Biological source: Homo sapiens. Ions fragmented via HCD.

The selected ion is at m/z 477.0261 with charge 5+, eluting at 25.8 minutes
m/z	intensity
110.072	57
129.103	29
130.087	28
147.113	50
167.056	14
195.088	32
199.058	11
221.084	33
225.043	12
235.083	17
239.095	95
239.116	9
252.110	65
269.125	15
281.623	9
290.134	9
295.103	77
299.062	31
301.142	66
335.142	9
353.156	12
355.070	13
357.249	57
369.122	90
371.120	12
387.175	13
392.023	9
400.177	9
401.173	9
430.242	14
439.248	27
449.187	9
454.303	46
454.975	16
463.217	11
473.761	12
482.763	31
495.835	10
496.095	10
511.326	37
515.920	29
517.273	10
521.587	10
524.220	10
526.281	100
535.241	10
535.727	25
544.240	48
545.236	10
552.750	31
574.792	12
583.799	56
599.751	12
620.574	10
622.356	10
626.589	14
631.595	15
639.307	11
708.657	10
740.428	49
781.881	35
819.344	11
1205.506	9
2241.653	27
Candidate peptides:
1) NHTNGTGHPGNQDSSHTQGPPLK	confident
Calculated mass: 2380.0904 Da; Share of listed intensity explained: 57%; Source protein: Cyclin-dependent kinase 8 (CDK8, P49336); Residues: 380-402; Organism: Homo sapiens; Observed mass: 2380.094 Da
Peak annotations:
147.11 y1
357.25 y3
454.30 y4
511.33 y5
740.43 y7
439.25 y8²⁺
482.76 y9²⁺
526.28 y10²⁺
583.80 y11²⁺
781.88 y15²⁺
521.59 y15³⁺
252.11 b2
353.16 b3
524.22 b5
819.34 b8
544.24 b11²⁺
129.10 y1-H2O
130.09 y1-NH3
622.36 y6-NH3
430.24 y8-H2O²⁺
473.76 y9-H2O²⁺
517.27 y10-H2O²⁺
574.79 y11-H2O²⁺
639.31 y12-NH3²⁺
235.08 b2-NH3
335.14 b3-H2O
449.19 b4-H2O
401.17 b8-H2O²⁺
535.73 b11-NH3²⁺
599.75 b12-NH3²⁺
195.09 int. GH
269.13 int. PGN
110.07 H immonium